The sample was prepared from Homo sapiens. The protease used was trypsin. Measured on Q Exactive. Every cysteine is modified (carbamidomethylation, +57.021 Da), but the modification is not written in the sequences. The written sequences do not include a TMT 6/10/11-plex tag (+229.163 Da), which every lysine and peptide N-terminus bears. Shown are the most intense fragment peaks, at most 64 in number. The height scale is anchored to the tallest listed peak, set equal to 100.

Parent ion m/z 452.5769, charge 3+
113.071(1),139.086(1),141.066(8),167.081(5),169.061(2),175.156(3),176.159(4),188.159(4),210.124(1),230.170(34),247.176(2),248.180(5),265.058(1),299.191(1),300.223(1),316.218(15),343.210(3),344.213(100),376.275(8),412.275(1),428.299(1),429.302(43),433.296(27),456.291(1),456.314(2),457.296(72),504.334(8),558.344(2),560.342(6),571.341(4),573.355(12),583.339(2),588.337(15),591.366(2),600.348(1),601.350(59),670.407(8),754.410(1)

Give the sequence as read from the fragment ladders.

The precursor ion at m/z 452.5769 carries charge 3+, so its neutral mass is 1354.709 Da.

y series from the C-terminal end, starting value H2O + H+ (19.018):
y1 376.275: +357.257 = K(+229.16)
y2 433.296: +57.021 = G
y3 504.334: +71.038 = A
From the end of the y ladder to the whole peptide (MH+): 851.38 = an open gap

b ladder, read from the N-terminal end, beginning with a proton (1.007):
b1 344.213: +343.206 = N with the terminal +229.16
b2 457.296: +113.083 = L/I
b3 588.337: +131.041 = M

Across the two ladders, b 588.337 to the complement of y 504.334: 264.05 = an open gap

So far the sequence reads NLM[gap 264.05]AGK, with masses in place of the unread parts. L is written for L/I.

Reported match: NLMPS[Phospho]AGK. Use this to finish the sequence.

264.05 Da is PS[Phospho], whose residues add up to 264.051.
Calculated mass 1354.709 Da; observed 1354.709 Da.

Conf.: very strong
Fragment matches: 230.17 = cleaved tag; 265.06 = internal PS[Phospho]; 316.22 = a(1); 344.21 = b(1); 376.28 = y(1); 429.30 = a(2); 433.30 = y(2); 457.30 = b(2); 504.33 = y(3); 560.34 = a(3); 573.36 = y(4)-H3PO4; 588.34 = b(3); 670.41 = y(5)-H3PO4; 754.41 = b(5)-H3PO4